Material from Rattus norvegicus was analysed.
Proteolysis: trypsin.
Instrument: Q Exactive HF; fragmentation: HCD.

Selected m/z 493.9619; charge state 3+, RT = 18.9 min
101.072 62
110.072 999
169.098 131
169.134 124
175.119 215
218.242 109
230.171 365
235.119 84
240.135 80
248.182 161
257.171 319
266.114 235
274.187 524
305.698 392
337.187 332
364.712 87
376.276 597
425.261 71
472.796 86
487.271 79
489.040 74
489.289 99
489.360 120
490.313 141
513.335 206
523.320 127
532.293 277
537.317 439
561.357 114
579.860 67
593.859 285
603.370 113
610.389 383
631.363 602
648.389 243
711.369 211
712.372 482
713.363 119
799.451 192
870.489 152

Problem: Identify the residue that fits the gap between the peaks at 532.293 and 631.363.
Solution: A difference of 99.070 is observed; it matches valine (V), residue mass 99.068.

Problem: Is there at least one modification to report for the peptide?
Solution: The answer is yes: a TMT 6/10/11-plex tag on the N-terminus and a TMT 6/10/11-plex tag on K11.

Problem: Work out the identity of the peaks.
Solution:
ion	m/z
immonium H	110.072
b5	631.363
y1	376.276
y3 2+	305.698
y3	610.389
cleaved tag	230.171
internal PAAP	337.187
y2 2+	257.171
b4	532.293
y2	513.335
b7	799.451
b8	870.489
internal PA	169.098
a5	603.370
internal PH	235.119
internal PAA	240.135
y6 2+	425.261

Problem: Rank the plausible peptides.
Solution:
1) [TMT6plex]-ASGSVPAAPHK[TMT6plex] [very high, 99%]